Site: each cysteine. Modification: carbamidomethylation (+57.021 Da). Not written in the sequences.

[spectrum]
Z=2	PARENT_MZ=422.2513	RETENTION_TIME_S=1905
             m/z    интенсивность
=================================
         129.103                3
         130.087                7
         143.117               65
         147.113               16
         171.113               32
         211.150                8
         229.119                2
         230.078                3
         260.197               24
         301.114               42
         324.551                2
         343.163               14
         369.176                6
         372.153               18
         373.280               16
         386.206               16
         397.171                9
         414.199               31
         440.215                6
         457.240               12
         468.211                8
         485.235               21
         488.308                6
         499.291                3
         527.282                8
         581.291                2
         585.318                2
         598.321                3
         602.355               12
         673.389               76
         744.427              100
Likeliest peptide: VAANDLIK - 99%
Formula: C37H66N10O12 | Theoretical neutral mass: 842.4862 Da | Error: +2.2 ppm | Backbone bonds with an ion: 7 of 7 | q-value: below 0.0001 | Source protein: Large ribosomal subunit protein bL21 (rplU, Q8VW57) | Position in protein: 14-21 | Protein's organism: Brucella abortus | Order not shown by the fragments: none
Peak annotations: {"y7": 744.427, "y6": 673.389, "a2": 143.117, "internal AND": 301.114, "b2": 171.113, "internal ANDL": 414.199, "y2": 260.197, "internal AAND": 372.153, "y3": 373.280, "y1": 147.113, "internal NDL": 343.163, "y5": 602.355, "y1-NH3": 130.087, "y4": 488.308, "y1-H2O": 129.103, "internal ND": 230.078, "internal DL": 229.119}

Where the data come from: Derived from Brucella abortus. Recorded for this sample: strain: 104-M; material: cells. The proteins underwent trypsin digestion. MS used: Q Exactive.